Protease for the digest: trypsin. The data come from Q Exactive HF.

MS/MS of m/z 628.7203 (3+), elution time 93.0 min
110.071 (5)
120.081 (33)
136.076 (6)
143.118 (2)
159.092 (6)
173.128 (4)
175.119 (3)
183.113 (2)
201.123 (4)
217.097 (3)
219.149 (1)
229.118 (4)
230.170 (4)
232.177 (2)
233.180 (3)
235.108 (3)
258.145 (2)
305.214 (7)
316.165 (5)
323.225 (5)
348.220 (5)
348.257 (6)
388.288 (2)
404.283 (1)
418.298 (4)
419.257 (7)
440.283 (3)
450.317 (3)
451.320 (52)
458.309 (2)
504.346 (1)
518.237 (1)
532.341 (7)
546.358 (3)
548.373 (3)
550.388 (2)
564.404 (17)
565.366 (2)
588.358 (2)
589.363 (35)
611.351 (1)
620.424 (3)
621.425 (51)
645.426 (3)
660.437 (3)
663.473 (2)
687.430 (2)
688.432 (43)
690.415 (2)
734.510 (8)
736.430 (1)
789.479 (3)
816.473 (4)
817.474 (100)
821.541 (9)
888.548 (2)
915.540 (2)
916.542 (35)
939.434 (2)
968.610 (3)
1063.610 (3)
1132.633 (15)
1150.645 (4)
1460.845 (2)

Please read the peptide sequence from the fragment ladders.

At charge 3+, a precursor m/z of 628.7203 gives a neutral mass of 1883.139 Da.

Starting from water plus a proton (19.018), the y series reads from the C-terminus:
y1 451.320: +432.302 = K(+304.21)
y2 564.404: +113.084 = L/I
y3 621.425: +57.021 = G
y4 734.510: +113.085 = L/I
y5 821.541: +87.031 = S
y6 968.610: +147.069 = F
Remainder from the last y ion to MH+: 915.54 = a gap that this step does not resolve

b ladder, starting at 1.007 for a proton, read from the N-terminus:
b1 419.257: +418.250 = N with the terminal +304.21
b2 532.341: +113.084 = L/I
b3 589.363: +57.022 = G
b4 688.432: +99.069 = V
b5 817.474: +129.042 = E
b6 916.542: +99.068 = V
b7 1063.610: +147.068 = F
b8 1150.645: +87.035 = S

The matched peptide reads [TMTpro]-NIGVEVFSLGIK[TMTpro] and has a calculated mass of 1883.138 Da. Telling L from I takes more than these masses.

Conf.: confident
Ions assigned: 817.474 (b5); 451.320 (y1); 621.425 (y3); 688.432 (b4); 589.363 (b3); 916.542 (b6); 120.081 (immonium F); 564.404 (y2); 1132.633 (b8-H2O); 821.541 (y5); 734.510 (y4); 419.257 (b1); 532.341 (b2); 305.214 (whole tag); 1150.645 (b8); 229.118 (int. VE); 173.128 (int. SL-CO); 201.123 (int. SL); 968.610 (y6); 789.479 (a5); 1063.610 (b7); 217.097 (int. FS-H2O); 660.437 (a4); 235.108 (int. FS); 183.113 (int. SL-H2O); 888.548 (a6); 258.145 (int. SLG); 504.346 (a2)